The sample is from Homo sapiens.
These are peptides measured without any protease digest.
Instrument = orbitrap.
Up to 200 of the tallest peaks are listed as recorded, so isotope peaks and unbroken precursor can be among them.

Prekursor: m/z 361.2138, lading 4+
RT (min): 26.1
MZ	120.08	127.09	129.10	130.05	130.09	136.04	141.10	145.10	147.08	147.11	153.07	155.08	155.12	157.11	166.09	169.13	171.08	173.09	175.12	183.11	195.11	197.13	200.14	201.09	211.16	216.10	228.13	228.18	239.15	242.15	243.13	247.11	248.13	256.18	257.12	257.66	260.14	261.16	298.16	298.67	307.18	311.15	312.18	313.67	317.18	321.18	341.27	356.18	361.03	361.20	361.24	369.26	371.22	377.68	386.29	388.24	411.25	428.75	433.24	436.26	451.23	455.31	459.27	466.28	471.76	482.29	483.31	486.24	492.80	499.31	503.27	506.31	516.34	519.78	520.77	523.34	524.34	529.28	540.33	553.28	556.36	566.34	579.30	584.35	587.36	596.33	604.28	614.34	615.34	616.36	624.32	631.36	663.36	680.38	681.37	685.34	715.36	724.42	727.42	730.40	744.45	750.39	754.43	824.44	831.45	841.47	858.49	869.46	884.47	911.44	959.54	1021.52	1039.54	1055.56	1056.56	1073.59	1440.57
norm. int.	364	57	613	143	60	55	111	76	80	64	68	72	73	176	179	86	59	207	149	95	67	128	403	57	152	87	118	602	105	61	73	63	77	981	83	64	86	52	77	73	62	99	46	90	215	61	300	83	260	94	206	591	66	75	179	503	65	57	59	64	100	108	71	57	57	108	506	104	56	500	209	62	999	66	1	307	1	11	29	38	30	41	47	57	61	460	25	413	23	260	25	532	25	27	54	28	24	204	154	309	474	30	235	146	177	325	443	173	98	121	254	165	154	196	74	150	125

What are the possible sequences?
- RVLNTNIDGRRK: secure, 99%

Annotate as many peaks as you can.
120.08 is b2-17^2+, 129.10 is y1-18, 130.09 is y1-17, 147.11 is y1, 200.14 is internal LN-28, 216.10 is internal NT, 228.13 is internal LN, 228.18 is a2, 239.15 is b2-17, 256.18 is b2, 307.18 is y5-18^2+, 341.27 is a3, 369.26 is b3, 455.31 is a4, 466.28 is b4-17, 471.76 is y8-17^2+, 483.31 is b4, 499.31 is y4-17, 516.34 is y4, 556.36 is a5, 566.34 is b5-18, 584.35 is b5, 614.34 is y5-17, 615.34 is y5-17 13C, 631.36 is y5, 680.38 is b6-18, 681.37 is b6-17, 727.42 is y6-17, 744.45 is y6, 841.47 is y7-17, 858.49 is y7, 959.54 is y8, 1073.59 is y9
Apparently also in the isolation window: ATWKNAVRH [z=3] - 173.09 is b2, 312.18 is y2, 411.25 is y3, 482.29 is y4, 596.33 is y5, 724.42 is y6